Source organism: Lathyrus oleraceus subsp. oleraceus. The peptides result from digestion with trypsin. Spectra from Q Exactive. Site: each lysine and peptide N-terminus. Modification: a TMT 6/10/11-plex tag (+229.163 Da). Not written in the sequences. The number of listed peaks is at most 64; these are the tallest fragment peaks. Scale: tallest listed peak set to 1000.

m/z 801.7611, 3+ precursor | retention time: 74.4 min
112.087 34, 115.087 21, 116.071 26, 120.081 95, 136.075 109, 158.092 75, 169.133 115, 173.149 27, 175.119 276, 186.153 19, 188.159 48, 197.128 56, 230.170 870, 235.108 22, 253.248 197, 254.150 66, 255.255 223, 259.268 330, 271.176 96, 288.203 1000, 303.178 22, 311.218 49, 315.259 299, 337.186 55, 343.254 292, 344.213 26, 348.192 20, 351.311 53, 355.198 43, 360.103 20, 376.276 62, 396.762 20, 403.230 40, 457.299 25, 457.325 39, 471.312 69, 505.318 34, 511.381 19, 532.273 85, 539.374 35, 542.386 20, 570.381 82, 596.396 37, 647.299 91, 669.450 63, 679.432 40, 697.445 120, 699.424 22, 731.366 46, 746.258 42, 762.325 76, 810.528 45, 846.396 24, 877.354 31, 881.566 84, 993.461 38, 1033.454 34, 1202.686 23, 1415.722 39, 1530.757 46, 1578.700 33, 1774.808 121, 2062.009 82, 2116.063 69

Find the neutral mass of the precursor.
2402.261 Da = 3 × (m/z − 1.00728).

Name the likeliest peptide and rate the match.
1. LPVGTIAYLVNRDDDEDLR (almost certain, 99%)

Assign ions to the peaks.
112.087 is immonium R-NH3, 136.075 is immonium Y, 158.092 is y1-NH3, 169.133 is internal-PV-CO, 175.119 is y1, 197.128 is internal-PV, 230.170 is cleaved tag, 235.108 is internal-AY, 254.150 is internal-PVG, 271.176 is y2-NH3, 288.203 is y2, 315.259 is a1, 343.254 is b1, 348.192 is internal-IAY, 355.198 is internal-PVGT, 360.103 is internal-DDE, 403.230 is y3, 511.381 is a3, 532.273 is y4, 539.374 is b3, 596.396 is b4, 647.299 is y5, 669.450 is a5, 679.432 is b5-H2O, 697.445 is b5, 762.325 is y6, 810.528 is b6, 877.354 is y7, 881.566 is b7, 1033.454 is y8, 2116.063 is b17

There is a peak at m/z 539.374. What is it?
At m/z 539.374 the ion is b3, which denotes the first 3 residues (LPV), charge 1+.

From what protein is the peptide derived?
Cupin type-1 domain-containing protein (KIW84_056028, A0A9D4X1R0, Pisum sativum), residues 127 to 145.

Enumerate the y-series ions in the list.
y1, y2, y3, y4, y5, y6, y7 and y8.

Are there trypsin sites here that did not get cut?
No cut occurred after R12, so the count is 1.